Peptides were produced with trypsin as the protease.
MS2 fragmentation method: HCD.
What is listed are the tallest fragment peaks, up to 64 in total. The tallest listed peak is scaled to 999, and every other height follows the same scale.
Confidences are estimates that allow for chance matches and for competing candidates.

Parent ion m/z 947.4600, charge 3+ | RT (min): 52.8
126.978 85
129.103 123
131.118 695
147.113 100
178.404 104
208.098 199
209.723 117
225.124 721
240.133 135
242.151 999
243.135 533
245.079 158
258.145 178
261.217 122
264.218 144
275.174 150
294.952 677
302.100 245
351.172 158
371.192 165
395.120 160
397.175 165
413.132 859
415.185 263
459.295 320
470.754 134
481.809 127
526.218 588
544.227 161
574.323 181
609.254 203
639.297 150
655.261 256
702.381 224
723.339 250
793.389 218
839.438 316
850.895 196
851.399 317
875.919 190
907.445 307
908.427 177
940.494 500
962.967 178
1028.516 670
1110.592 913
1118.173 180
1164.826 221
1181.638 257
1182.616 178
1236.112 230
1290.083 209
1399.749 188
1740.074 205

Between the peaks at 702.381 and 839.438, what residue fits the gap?
They sit 137.057 apart, and that matches histidine (H) (residue mass 137.059).

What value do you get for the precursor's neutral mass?
First m/z − 1.00728, then × 3: 2839.358 Da.

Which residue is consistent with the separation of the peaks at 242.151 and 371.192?
The gap is 129.041, which matches glutamate (E), residue mass 129.043.

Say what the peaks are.
- y1-H2O, 129.103
- y1, 147.113
- b2-NH3, 225.124
- b2, 242.151
- internal-EI, 243.135
- internal-DE, 245.079
- y2-NH3, 258.145
- y2, 275.174
- internal-EGD, 302.100
- b3, 371.192
- internal-GDEI, 415.185
- y4, 459.295
- y8^2, 470.754
- b5-NH3, 526.218
- y5, 574.323
- b6-NH3, 655.261
- y6, 702.381
- y15^2, 793.389
- y7, 839.438
- y16^2, 850.895
- y16^2 M+1, 851.399
- y17^2, 907.445
- y8, 940.494
- y18-H2O^2, 962.967
- y19^2, 1028.516
- y10, 1110.592
- y11, 1181.638

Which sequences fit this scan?
LQEGDEILELN(+0.98)GESMAGLTHQDALQK - 0.99

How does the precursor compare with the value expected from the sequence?
theoretical_mz=947.4588; error=+1.3 ppm.